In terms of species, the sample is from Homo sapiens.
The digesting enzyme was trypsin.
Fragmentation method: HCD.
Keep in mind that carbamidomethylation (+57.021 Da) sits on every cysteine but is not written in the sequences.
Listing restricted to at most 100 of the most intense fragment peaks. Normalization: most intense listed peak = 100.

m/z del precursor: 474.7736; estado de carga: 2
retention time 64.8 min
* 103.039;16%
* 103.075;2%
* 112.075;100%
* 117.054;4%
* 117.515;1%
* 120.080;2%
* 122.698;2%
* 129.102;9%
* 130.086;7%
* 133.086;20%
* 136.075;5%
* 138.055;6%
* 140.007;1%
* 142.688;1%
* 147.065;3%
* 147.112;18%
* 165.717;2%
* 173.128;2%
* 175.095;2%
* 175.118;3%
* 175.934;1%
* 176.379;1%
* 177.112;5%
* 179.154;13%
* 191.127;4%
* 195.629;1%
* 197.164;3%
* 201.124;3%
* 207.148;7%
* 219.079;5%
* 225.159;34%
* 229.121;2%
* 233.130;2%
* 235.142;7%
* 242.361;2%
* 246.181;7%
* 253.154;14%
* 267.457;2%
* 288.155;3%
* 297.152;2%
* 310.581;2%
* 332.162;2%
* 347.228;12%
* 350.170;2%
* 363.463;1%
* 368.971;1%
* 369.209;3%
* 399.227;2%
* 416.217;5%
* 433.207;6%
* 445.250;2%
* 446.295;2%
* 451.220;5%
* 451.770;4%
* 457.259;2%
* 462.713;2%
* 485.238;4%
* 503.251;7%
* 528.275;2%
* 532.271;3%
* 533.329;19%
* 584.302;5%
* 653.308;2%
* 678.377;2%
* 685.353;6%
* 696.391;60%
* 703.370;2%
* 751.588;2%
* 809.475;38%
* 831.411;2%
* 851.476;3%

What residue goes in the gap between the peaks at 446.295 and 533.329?
Difference 87.034, in line with serine (S) (residue mass 87.032).

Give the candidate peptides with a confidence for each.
{"(ac)-PLYSVTVK": "99%"}

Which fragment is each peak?
147.112: y_1 | 246.181: y_2 | 347.228: y_3 | 446.295: y_4 | 533.329: y_5 | 696.391: y_6 | 809.475: y_7 | 253.154: b_2 | 416.217: b_3 | 503.251: b_4 | 703.370: b_6 | 129.102: y_1-H2O | 130.086: y_1-NH3 | 678.377: y_6-H2O | 235.142: b_2-H2O | 485.238: b_4-H2O | 584.302: b_5-H2O | 685.353: b_6-H2O | 112.075: a_1 | 225.159: a_2 | 173.128: int(VT-CO) | 201.124: int(VT) | 288.155: int(SVT) | 332.162: int(YSV-H2O) | 350.170: int(YSV) | 451.220: int(YSVT) | 136.075: Imm-Y

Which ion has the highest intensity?
Peak at m/z 112.075, assigned a_1: the first residue (P), charge 1+, minus CO.

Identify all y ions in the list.
y1, y2, y3, y4, y5, y6 and y7.